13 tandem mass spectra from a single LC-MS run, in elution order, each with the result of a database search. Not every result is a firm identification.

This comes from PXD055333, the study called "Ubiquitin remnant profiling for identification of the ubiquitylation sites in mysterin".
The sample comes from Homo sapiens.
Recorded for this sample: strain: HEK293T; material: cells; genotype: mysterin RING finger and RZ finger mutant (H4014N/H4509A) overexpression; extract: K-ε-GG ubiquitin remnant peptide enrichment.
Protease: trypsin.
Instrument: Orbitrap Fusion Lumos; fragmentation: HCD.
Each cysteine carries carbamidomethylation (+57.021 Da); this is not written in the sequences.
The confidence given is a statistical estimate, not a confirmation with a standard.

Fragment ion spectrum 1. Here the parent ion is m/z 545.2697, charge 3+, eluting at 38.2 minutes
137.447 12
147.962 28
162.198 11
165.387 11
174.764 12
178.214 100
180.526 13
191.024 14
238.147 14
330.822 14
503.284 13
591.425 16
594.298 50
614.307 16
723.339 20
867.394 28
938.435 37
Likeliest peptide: EK[GG]QPVAGSEGAQYR - high
Protein's organism: Homo sapiens | Stretches of unproven order: E1-V5, G7-S8, G10-R14
Ions assigned: y5 = 594.298, y6 = 723.339, y8 = 867.394, y9 = 938.435

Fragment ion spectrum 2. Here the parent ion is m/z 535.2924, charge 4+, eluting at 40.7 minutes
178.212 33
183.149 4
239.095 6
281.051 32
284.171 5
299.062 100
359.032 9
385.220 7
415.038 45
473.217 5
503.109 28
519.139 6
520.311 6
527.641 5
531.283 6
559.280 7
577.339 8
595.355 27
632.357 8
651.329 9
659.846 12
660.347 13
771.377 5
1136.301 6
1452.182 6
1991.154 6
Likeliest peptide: KSDLDTSKPLSEK[GG]PITHK - high
Protein's organism: Homo sapiens | Stretches of unproven order: K1-K8, P9-E12, P14-I15, H17-K18
Ions assigned: y2 = 284.171, y3 = 385.220, y5-H2O = 577.339, y5 = 595.355, y10²⁺ = 632.357, b12²⁺ = 651.329

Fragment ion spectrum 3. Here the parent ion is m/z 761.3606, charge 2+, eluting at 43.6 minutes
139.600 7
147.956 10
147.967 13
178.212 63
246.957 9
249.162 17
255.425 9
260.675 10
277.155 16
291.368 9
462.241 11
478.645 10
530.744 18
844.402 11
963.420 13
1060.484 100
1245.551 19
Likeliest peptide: YLGQPEMGDK[GG]NR - high
Protein's organism: Homo sapiens | Stretches of unproven order: Y1-L2, G3-Q4, E6-R12
Ions assigned: a2 = 249.162, b2 = 277.155, b4 = 462.241, y8²⁺ = 530.744, y7 = 963.420, y8 = 1060.484, y10 = 1245.551

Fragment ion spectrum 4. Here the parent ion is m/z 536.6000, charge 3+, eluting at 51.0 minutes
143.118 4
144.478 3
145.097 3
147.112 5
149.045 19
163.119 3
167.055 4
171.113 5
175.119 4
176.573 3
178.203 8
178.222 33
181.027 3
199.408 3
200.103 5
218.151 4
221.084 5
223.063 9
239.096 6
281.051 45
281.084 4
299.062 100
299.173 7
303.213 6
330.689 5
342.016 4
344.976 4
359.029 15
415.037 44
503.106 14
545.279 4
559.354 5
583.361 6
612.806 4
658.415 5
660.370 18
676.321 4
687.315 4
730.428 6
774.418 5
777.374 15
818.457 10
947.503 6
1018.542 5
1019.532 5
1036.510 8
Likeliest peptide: VAQLCDFNPK[GG]SSK - moderate; alternatively VAQLCDFNPKSSK[GG] - very low
The fragments leave the site open.
Protein's organism: Homo sapiens
Ions assigned under the best match: a2 = 143.118, y1 = 147.112, b2 = 171.113, b3 = 299.173, y5²⁺ = 330.689, y5 = 660.370, b6 = 687.315, y6 = 774.418, y8 = 1036.510

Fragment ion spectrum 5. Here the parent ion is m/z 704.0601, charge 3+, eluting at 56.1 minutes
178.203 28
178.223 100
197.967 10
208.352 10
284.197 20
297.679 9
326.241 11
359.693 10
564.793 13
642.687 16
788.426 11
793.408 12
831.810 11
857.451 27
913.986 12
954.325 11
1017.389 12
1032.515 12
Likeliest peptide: LAVLKYYKVDENGK[GG]ISR - high
Protein's organism: Homo sapiens | Stretches of unproven order: L1-A2, Y6-V9, D10-E11, N12-R17
Ions assigned: b3 = 284.197, y15³⁺ = 642.687, y6 = 788.426, y12²⁺ = 793.408, y13²⁺ = 857.451, y14²⁺ = 913.986, y8 = 1032.515

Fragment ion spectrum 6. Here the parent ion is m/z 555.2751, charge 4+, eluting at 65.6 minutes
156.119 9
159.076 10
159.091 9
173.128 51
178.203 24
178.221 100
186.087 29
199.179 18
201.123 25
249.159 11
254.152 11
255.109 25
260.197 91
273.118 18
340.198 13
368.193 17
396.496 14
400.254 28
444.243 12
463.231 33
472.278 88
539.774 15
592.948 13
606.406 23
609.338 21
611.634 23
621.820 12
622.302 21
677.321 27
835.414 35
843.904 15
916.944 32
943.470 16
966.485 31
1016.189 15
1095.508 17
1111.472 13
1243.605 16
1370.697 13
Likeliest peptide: GGASIYGK[GG]QFEDELHPDLK - high
Protein's organism: Homo sapiens | Stretches of unproven order: G1-A3, G7-E11, D12-L14, P16-D17, L18-K19
Ions assigned: internal AS = 159.076, internal SI-CO = 173.128, b3 = 186.087, internal SI = 201.123, b4-H2O = 255.109, y2 = 260.197, b4 = 273.118, b5-H2O = 368.193, internal YGK[GG] = 463.231, y4 = 472.278, y5 = 609.338, y14³⁺ = 611.634, y11-NH3²⁺ = 677.321, y13²⁺ = 835.414, y14²⁺ = 916.944, y8 = 966.485

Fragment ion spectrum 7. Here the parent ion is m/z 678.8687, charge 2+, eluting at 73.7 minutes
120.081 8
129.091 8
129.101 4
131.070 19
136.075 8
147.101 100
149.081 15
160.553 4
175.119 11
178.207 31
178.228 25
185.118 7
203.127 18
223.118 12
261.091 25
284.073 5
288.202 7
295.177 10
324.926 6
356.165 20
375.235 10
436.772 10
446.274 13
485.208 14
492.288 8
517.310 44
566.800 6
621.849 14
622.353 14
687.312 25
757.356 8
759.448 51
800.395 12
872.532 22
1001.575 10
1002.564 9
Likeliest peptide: [Gln->pyro-Glu]-QLMEIK[GG]AASLR - very high
Protein's organism: Homo sapiens | Stretches of unproven order: Q1-M3
Ions assigned: y1 = 175.119, y2 = 288.202, b3 = 356.165, y3 = 375.235, y7²⁺ = 436.772, y4 = 446.274, b4 = 485.208, y8-H2O²⁺ = 492.288, y5 = 517.310, y6 = 759.448, y7 = 872.532, y8 = 1001.575

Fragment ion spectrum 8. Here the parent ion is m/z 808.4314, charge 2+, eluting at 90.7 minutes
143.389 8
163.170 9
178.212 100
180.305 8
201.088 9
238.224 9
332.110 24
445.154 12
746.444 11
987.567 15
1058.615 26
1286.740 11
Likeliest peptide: [Acetyl]-ASEDIAK[GG]LAETLAK - high
Protein's organism: Homo sapiens | Stretches of unproven order: A1-S2, K7-K14
Ions assigned: b2 = 201.088, internal SED = 332.110, b4 = 445.154, y8 = 987.567, y9 = 1058.615, y11 = 1286.740

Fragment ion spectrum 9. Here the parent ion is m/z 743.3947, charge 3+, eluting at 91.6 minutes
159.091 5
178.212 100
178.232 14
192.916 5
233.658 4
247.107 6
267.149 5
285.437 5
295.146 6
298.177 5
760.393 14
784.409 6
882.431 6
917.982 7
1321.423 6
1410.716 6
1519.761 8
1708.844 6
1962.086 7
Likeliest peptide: FFVTTLPAFFHAK[GG]DGIFR - low
Ions assigned: a2 = 267.149, b2 = 295.146, y12²⁺ = 760.393, y15²⁺ = 917.982, y12 = 1519.761

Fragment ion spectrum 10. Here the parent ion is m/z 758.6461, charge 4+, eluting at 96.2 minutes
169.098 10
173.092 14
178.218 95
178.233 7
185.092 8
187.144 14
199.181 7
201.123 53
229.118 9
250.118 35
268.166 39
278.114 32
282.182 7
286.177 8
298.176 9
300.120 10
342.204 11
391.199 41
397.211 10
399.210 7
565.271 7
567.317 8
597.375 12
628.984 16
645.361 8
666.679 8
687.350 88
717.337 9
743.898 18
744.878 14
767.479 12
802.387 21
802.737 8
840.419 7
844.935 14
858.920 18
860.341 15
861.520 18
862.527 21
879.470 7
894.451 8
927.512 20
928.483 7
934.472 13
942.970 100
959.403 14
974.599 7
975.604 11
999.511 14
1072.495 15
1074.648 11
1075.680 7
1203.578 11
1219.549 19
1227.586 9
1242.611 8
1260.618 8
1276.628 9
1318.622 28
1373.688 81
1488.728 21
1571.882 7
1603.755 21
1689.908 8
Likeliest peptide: ATILDLSCNK[GG]LTTLPSDFCGLTHLVK - high
Protein's organism: Homo sapiens | Stretches of unproven order: A1-T2, L4-L11, D17-F18, G20-L21, T22-K26
Ions assigned: b2 = 173.092, b3-H2O = 268.166, b3 = 286.177, internal LPS = 298.176, internal PSD = 300.120, internal ILD = 342.204, y10³⁺ = 397.211, y5 = 597.375, y12²⁺ = 687.350, y13²⁺ = 743.898, y7 = 767.479, y15²⁺ = 844.935, y8 = 927.512, y11 = 1276.628, y12 = 1373.688

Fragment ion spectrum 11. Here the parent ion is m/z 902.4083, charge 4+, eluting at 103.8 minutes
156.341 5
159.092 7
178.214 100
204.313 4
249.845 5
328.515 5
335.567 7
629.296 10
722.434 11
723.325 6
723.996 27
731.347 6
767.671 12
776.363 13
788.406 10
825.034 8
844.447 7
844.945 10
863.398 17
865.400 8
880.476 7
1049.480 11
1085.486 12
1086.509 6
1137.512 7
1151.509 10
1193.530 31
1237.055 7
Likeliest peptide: HNDLDDVGKDVYHHTFFEMLGSWSFGDYFK - low
Ions assigned: imm(W) = 159.092, y5 = 629.296, b18³⁺ = 723.996, b19³⁺ = 767.671, y6 = 776.363, y7 = 863.398, y8 = 1049.480, b18²⁺ = 1085.486, y10 = 1193.530

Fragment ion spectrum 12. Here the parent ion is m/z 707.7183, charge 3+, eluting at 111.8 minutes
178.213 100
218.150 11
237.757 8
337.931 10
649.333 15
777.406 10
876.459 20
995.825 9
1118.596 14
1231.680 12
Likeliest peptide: AALSALESFLK[GG]QVSNMVAK - high
Protein's organism: Homo sapiens | Stretches of unproven order: A1-F9, Q12-V13, S14-V17, A18-K19
Ions assigned: y2 = 218.150, y6 = 649.333, y8 = 876.459, y9 = 1118.596, y10 = 1231.680

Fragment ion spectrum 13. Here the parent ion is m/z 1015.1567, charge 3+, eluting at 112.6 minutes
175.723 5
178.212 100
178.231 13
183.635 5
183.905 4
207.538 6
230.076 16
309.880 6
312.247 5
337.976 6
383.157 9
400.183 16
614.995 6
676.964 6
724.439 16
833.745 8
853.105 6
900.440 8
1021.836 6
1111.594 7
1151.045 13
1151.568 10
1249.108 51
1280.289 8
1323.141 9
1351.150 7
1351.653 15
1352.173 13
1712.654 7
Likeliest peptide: DNLGFPVSDWLFSMWHYSHPPLLER - high
Protein's organism: Homo sapiens | Stretches of unproven order: D1-N2, P6-V7, S8-L11, F12-H16, Y17-H19, P20-R25
Ions assigned: b2 = 230.076, b4-NH3 = 383.157, b4 = 400.183, y6 = 724.439, y14²⁺ = 900.440, y9 = 1111.594, y18²⁺ = 1151.045, y20²⁺ = 1249.108, y22²⁺ = 1351.150, y22²⁺ M+1 = 1351.653